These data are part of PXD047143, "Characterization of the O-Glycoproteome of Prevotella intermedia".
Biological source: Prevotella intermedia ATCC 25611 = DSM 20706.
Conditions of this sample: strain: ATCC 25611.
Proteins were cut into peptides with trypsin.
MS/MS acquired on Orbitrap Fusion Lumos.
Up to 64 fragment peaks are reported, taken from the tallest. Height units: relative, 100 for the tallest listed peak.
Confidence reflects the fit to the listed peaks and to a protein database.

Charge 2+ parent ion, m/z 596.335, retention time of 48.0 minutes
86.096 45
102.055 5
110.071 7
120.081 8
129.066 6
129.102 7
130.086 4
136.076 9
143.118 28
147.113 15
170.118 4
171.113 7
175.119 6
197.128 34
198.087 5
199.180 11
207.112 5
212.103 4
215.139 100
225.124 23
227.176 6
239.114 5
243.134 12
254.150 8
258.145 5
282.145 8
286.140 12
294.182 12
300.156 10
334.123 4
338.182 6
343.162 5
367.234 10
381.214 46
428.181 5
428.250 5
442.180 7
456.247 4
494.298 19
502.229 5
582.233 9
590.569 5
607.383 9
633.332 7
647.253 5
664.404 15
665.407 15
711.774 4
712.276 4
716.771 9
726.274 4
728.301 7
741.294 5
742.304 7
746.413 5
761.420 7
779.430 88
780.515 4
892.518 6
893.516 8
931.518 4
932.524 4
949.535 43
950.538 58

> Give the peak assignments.
215.139: a2 | 779.430: y7 | 381.214: y3 | 86.096: L/I immonium | 949.535: y9 | 143.118: int(IG-CO) | 225.124: b2-H2O | 494.298: y4 | 147.113: y1 | 664.404: y6 | 286.140: int(GLN(+0.98)) | 294.182: y2 | 243.134: b2 | 199.180: int(II-CO) | 300.156: b3 | 607.383: y5 | 282.145: b3-H2O | 120.081: F immonium | 171.113: int(IG) | 129.102: y1-H2O | 761.420: y7-H2O | 227.176: int(II) | 892.518: y8 | 343.162: int(GLN(+0.98)G) | 102.055: a1 | 130.086: y1-NH3 | 932.524: y9-H2O M+1 | 931.518: y9-H2O

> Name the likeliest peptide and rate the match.
EIGLN(+0.98)GIISFK - 0.99

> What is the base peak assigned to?
The ion at m/z 215.139 is a2, corresponding to the first 2 residues (EI), charge 1+, minus CO.

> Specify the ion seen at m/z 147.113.
The peak at m/z 147.113 is y1: the last residue (K), charge 1+.